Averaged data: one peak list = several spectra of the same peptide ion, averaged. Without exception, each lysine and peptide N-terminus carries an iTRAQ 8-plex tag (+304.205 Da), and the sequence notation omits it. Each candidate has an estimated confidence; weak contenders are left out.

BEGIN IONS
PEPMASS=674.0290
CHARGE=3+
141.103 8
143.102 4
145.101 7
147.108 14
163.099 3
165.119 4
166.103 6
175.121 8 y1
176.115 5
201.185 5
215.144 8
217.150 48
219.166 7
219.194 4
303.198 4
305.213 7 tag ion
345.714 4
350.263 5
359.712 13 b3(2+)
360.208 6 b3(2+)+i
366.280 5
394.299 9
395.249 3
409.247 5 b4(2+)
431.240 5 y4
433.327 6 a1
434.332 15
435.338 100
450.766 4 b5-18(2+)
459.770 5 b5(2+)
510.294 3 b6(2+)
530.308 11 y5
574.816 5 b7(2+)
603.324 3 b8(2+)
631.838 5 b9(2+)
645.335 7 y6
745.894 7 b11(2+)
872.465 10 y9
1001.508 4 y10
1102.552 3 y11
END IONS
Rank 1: RQEVTTEGGLDVAGQR
Posterior probability: 0.99
Calculated monoisotopic mass: 2019.0652 Da
Cleavages seen: 11 of 15
Organism: Escherichia coli
Order not fixed by the main ion series: R1-E3, A13-Q15

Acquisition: Derived from Escherichia coli. Precursors were fragmented using HCD.